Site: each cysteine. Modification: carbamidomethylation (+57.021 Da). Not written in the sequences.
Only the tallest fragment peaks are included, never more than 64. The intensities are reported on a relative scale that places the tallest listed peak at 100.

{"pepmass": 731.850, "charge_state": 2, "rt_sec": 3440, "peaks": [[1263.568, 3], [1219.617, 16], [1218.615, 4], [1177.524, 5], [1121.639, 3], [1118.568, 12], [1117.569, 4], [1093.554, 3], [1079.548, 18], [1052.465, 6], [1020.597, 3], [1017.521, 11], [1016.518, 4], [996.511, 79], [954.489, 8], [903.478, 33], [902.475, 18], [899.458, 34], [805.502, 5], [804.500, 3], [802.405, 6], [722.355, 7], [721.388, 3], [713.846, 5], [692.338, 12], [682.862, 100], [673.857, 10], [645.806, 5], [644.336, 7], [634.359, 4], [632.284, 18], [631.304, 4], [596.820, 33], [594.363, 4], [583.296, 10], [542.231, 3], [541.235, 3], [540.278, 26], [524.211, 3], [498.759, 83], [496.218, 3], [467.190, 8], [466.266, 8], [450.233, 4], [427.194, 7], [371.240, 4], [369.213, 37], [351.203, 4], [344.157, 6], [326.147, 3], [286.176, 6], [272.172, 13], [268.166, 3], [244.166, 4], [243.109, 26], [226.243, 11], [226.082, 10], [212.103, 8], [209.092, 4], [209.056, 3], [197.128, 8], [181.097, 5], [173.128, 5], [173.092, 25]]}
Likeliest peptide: TALT(+79.97)PPASGSEVPR
Conf.: 99%
Other candidates: n/a
Elemental formula: C59H100N17O24P | Calculated mass: 1461.6865 Da | Matched intensity: 63% | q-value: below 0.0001 | Observed mass: 1461.685 Da | Order not shown by the fragments: T1-A2, A7-S8, G9-E11, P13-R14
Interpreted peaks:
ion	m/z
b2	173.092
internal-VP	197.128
b3-H2O	268.166
y2	272.172
b3	286.176
b4-H3PO4	369.213
y3	371.240
y9 2+	450.233
b5-H3PO4	466.266
b4	467.190
y10 2+	498.759
y11-H3PO4 2+	540.278
y12-H3PO4 2+	596.820
b7-H3PO4	634.359
y6	644.336
y12 2+	645.806
prec-H3PO4 2+	682.862
b8-H3PO4	721.388
y8	802.405
y9	899.458
y10	996.511
y11-H3PO4	1079.548
b12-H3PO4	1093.554
y11	1177.524

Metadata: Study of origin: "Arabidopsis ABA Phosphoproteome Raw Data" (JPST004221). Species sampled: Arabidopsis thaliana. Conditions of this sample: strain: Col-0; genotype: wild type; material: root; treatment: abscisic acid (ABA); dose: 50 µM; time: 0 min; extract: phosphopeptide enrichment (HAMMOC). The peptides come from proteins digested with trypsin. Spectra were acquired by HCD fragmentation; the instrument was Q Exactive.